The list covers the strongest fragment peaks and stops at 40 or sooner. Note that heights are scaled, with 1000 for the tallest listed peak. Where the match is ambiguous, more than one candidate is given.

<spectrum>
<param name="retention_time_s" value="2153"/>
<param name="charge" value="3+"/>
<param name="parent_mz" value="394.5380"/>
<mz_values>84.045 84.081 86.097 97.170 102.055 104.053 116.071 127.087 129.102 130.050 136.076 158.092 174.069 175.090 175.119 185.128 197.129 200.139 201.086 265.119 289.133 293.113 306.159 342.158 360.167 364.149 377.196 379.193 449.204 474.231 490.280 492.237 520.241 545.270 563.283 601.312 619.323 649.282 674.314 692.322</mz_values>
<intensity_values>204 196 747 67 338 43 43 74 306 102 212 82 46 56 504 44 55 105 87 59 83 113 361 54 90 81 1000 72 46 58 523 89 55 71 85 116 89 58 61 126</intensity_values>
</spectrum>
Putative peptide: AKYEAELAMR - firm
Calculated mass: 1180.5910 Da; Species: Homo sapiens
Labelled peaks: 175.119 y1; 306.159 y2; 377.196 y3; 490.280 y4; 619.323 y5; 200.139 b2; 563.283 b5; 692.322 b6; 158.092 y1-NH3; 289.133 y2-NH3; 360.167 y3-NH3; 601.312 y5-H2O; 474.231 b4-H2O; 545.270 b5-H2O; 674.314 b6-H2O; 185.128 int LA; 201.086 int EA; 265.119 int YE-CO; 293.113 int YE; 364.149 int YEA; 84.045 imm E-H2O; 84.081 imm K-NH3; 86.097 imm L/I; 102.055 imm E; 104.053 imm M; 136.076 imm Y

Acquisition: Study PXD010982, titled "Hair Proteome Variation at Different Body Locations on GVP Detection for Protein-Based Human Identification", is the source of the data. The sample is from Homo sapiens. Recorded for this sample: material: hair. For digestion, trypsin was used. Fragment spectra were generated by HCD and measured on Q Exactive.